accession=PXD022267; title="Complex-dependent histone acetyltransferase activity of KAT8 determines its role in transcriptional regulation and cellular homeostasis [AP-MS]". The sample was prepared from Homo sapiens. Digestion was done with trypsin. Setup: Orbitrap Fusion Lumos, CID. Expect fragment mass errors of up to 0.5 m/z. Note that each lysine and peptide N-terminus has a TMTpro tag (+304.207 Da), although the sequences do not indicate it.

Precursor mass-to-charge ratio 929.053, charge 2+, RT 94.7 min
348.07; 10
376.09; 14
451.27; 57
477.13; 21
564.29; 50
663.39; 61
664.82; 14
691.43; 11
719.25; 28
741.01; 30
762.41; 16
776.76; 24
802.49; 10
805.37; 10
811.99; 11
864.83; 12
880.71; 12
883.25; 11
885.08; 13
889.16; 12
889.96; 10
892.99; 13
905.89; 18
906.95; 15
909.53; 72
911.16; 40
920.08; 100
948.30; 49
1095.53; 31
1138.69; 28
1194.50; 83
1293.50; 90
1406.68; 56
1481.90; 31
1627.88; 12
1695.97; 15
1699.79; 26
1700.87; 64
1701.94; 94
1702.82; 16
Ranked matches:
1. ATLENDFVVLK (99%)
Elemental formula: C73[13C]14H143N15[15N]4O24 | Calculated mass: 1856.0904 Da | Share of listed intensity explained: 63% | Backbone bonds with an ion: 8 of 10 | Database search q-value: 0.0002 | From protein: Keratin, type II cytoskeletal 78 (KRT78, Q8N1N4) | Organism: Homo sapiens
Ions assigned: 348.07 a1; 376.09 b1; 451.27 y1; 477.13 b2; 564.29 y2; 663.39 y3; 719.25 b4; 762.41 y4; 805.37 a5; 909.53 y5; 920.08 p-H2O^2+; 948.30 b6; 1095.53 b7; 1138.69 y7; 1194.50 b8; 1293.50 b9; 1406.68 b10; 1481.90 y10